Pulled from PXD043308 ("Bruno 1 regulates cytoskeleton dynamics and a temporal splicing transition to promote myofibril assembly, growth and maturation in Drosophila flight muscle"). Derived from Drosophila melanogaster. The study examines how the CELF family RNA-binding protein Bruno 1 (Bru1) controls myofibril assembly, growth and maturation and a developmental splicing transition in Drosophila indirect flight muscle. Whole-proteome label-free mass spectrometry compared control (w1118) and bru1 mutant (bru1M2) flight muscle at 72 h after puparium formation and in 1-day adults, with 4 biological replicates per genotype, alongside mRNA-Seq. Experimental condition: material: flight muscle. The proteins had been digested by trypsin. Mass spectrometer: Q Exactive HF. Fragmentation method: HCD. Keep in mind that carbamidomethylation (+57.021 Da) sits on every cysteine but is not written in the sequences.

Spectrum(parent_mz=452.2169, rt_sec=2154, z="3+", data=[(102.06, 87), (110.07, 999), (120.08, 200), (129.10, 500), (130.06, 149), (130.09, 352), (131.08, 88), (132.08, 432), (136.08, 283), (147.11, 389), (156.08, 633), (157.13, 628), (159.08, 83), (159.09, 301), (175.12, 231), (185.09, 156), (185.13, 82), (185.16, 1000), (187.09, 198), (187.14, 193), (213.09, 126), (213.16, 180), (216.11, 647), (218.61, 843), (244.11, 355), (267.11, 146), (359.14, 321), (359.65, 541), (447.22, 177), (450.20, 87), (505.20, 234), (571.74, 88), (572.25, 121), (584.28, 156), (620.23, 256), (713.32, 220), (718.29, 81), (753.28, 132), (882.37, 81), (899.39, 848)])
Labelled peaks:
102.06 imm. E
110.07 imm. H
129.10 y1-H2O
130.09 y1-NH3
147.11 y1
159.09 imm. W
185.16 a2
213.16 b2
447.22 y4
450.20 y8++
571.74 y10++
584.28 y5
713.32 y6
899.39 y8
Ranked matches: {"LVGWGEEHNGEK": "99%"}
Mods: none | Chemical formula: C59H87N17O20 | Calculated monoisotopic mass: 1353.6313 Da | Precursor mass error: -1.8 ppm | Matched intensity: 43% | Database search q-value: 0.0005 | Source protein: RE01730p (Swim, Q7JWQ7) | Protein's organism: Drosophila melanogaster